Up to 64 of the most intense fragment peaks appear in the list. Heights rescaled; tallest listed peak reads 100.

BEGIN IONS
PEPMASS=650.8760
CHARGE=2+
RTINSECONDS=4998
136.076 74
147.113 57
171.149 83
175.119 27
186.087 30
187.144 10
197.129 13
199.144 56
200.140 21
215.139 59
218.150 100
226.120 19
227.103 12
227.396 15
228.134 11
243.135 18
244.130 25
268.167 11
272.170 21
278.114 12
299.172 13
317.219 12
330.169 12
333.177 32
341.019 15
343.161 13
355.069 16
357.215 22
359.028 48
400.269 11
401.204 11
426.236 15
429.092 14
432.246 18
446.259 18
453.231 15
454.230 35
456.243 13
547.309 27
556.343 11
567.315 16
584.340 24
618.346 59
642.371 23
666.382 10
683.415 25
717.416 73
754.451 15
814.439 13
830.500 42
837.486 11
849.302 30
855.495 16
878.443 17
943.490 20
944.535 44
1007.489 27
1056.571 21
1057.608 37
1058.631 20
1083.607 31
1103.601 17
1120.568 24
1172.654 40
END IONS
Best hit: KDLNLVATLDAK
Probability correct: 99%
Molecular formula: C57H101N15O19
Calculated mass: 1299.7398 Da
Mass error: -1.8 ppm
Explained intensity: 55%
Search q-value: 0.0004
From protein: UDP-glucose 6-dehydrogenase (cps2K, Q9ZIH8)
Protein positions: 57-68
Measured neutral mass: 1299.737 Da
Stretches of unproven order: none
Labelled peaks: 147.113 (y1); 218.150 (y2); 333.177 (y3); 446.259 (y4); 547.309 (y5); 618.346 (y6); 717.416 (y7); 830.500 (y8); 944.535 (y9); 1172.654 (y11); 244.130 (b2); 357.215 (b3); 584.340 (b5); 683.415 (b6); 754.451 (b7); 855.495 (b8); 1083.607 (b10); 200.140 (y2-H2O); 226.120 (b2-H2O); 227.103 (b2-NH3); 454.230 (b4-NH3); 567.315 (b5-NH3); 666.382 (b6-NH3); 837.486 (b8-H2O); 556.343 (a5); 642.371 (precursor-NH3(2+)); 187.144 (int. TL-CO); 197.129 (int. TL-H2O); 215.139 (int. TL); 228.134 (int. LN); 343.161 (int. DLN); 401.204 (int. ATLD); 456.243 (int. DLNL)
Looks chimeric with: VVITATNMLETM(ox)TEKPR, charge 3, m/z 650.67; its peaks: 175.119 (y1); 199.144 (b2); 272.170 (y2); 400.269 (y3); 878.443 (y7); 1007.489 (y8); 1120.568 (y9)

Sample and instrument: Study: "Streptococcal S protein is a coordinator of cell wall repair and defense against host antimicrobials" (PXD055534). Species sampled: Streptococcus pneumoniae D39. Cells grown in C+Y to OD600 0.2, detergent lysis and sonication, GFP-Trap pull-down; on-bead miST digestion (deoxycholate, chloroacetamide, Trypsin/LysC), SCX desalting; LC-MS/MS on Orbitrap Exploris 480. Conditions of this sample: strain: D39; material: cell lysate; medium: C+Y medium; time: exponential phase (OD600 0.2); extract: GFP-Trap pull-down. Proteolysis was carried out with trypsin. Instrument of acquisition: Orbitrap Exploris 480.